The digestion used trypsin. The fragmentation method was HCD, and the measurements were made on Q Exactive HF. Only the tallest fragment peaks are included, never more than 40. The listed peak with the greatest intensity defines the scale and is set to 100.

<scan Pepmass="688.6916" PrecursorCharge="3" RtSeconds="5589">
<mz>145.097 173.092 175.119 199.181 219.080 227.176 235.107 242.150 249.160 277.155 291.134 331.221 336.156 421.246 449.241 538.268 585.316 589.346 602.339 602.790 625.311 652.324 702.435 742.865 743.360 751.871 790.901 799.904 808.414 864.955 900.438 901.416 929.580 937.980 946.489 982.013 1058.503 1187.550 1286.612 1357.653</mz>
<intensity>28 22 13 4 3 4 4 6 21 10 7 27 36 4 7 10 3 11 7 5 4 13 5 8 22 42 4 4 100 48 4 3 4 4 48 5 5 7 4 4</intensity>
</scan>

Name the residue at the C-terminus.
That is arginine (R).

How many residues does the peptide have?
It has 18 residues.

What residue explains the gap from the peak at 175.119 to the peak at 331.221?
gap=156.102; residue=arginine (R); residue mass=156.101

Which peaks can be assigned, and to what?
a2: 145.10
b2: 173.09
y1: 175.12
IL-CO internal: 199.18
IL internal: 227.18
AY internal: 235.11
LQ internal: 242.15
YI-CO internal: 249.16
YI internal: 277.16
y2: 331.22
b3: 336.16
a4: 421.25
b4: 449.24
y9++: 538.27
y5-NH3: 585.32
y5: 602.34
y10++: 602.79
y11++: 652.32
y13-H2O++: 742.87
y13-NH3++: 743.36
y13++: 751.87
y14-NH3++: 799.90
y14++: 808.41
y15++: 864.96
y7-NH3: 900.44
y16-NH3++: 937.98
y16++: 946.49
y17++: 982.01
y9-NH3: 1058.50
y10-NH3: 1187.55
y11-NH3: 1286.61
y12-NH3: 1357.65

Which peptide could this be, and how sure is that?
* TAYILQAVESAWEGVDRR (confident)

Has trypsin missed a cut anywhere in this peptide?
Total missed: 1 (after R17).

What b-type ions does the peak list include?
b2, b3 and b4.